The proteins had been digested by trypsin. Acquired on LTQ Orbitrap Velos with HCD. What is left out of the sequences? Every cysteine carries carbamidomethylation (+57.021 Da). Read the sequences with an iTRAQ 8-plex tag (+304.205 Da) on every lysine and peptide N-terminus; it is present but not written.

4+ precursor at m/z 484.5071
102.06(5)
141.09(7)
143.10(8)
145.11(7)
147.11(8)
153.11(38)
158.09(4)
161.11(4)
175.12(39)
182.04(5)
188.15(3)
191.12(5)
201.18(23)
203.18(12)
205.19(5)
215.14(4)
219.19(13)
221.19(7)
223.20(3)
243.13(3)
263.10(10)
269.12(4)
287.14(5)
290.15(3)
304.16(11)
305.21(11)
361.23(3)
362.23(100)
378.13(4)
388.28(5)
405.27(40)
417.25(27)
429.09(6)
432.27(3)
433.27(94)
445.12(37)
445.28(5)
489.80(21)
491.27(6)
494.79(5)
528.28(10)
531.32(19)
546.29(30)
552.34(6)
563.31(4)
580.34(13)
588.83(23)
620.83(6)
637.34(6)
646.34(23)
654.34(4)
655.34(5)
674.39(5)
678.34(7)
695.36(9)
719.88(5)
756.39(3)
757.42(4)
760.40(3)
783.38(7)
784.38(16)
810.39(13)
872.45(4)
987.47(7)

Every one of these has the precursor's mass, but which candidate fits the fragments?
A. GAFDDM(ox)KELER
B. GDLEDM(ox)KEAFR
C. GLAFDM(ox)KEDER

A (GAFDDM(ox)KELER).

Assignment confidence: 99%
Fragment annotation:
175.12	y1
304.16	y2
417.25	y3
546.29	y4
489.80	y5++
563.31	y6++
620.83	y7++
678.34	y8++
362.23	b1
433.27	b2
580.34	b3
695.36	b4
810.39	b5
158.09	y1-NH3
287.14	y2-NH3
528.28	y4-H2O
531.32	y6-CH4SO++
588.83	y7-CH4SO++
646.34	y8-CH4SO++
872.45	b10-NH3++
405.27	a2
552.34	a3
215.14	internal EL-CO
243.13	internal EL
263.10	internal FD
378.13	internal FDD
102.06	immonium E
305.21	tag ion